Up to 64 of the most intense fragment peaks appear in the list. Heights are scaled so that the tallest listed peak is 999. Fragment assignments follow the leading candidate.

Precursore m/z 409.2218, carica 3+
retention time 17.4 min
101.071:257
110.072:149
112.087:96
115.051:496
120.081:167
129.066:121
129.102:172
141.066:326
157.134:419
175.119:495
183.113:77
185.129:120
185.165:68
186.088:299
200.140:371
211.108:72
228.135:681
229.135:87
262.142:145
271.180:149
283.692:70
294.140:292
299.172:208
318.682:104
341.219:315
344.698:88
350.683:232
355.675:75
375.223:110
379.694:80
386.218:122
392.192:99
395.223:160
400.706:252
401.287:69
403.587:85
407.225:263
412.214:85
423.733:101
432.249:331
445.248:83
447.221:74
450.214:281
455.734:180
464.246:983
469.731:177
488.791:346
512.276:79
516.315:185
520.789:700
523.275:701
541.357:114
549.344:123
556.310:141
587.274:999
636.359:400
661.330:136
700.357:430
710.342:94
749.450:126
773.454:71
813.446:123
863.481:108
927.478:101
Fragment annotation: {"175.119": "y1", "450.214": "y3", "587.274": "y4", "294.140": "y4^2+", "700.357": "y5", "350.683": "y5^2+", "813.446": "y6", "407.225": "y6^2+", "927.478": "y7", "464.246": "y7^2+", "520.789": "y8^2+", "556.310": "y9^2+", "115.051": "b2", "186.088": "b3", "299.172": "b4", "386.218": "y3-CH4SO", "523.275": "y4-CH4SO", "262.142": "y4-CH4SO^2+", "636.359": "y5-CH4SO", "318.682": "y5-CH4SO^2+", "375.223": "y6-CH4SO^2+", "432.249": "y7-CH4SO^2+", "455.734": "y7-NH3^2+", "488.791": "y8-CH4SO^2+", "512.276": "y8-NH3^2+", "129.066": "internal GA", "157.134": "internal AL-CO", "185.129": "internal AL", "200.140": "internal LN-CO", "228.135": "internal LN", "341.219": "internal LNL", "101.071": "imm Q", "110.072": "imm H", "112.087": "imm R-NH3"}
Best candidate: GGALNLIHQM(ox)R, 99%
PTMs: oxidation on M10; Theoretical neutral mass: 1224.6397 Da; Precursor error: +3.1 ppm; Share of listed intensity explained: 76%; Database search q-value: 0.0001; Source protein: Flagellar biosynthesis protein FlhF (SAMN02745219_01568, A0A1M6FVQ5)

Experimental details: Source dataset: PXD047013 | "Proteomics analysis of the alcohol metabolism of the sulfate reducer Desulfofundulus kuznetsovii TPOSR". Source species: Desulfofundulus sp. TPOSR. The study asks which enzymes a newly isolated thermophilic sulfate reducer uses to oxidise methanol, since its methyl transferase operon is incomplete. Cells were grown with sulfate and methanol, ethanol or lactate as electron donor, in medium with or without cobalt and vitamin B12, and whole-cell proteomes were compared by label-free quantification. Experimental condition: strain: TPOSR (DSM 110707); genome: GCF_011393055.1; material: cells; treatment: lactate (20 mM) as electron donor; time: mid-exponential phase. The proteins underwent trypsin digestion. The mass spectrometer used was Orbitrap Exploris 480, with HCD as the fragmentation method.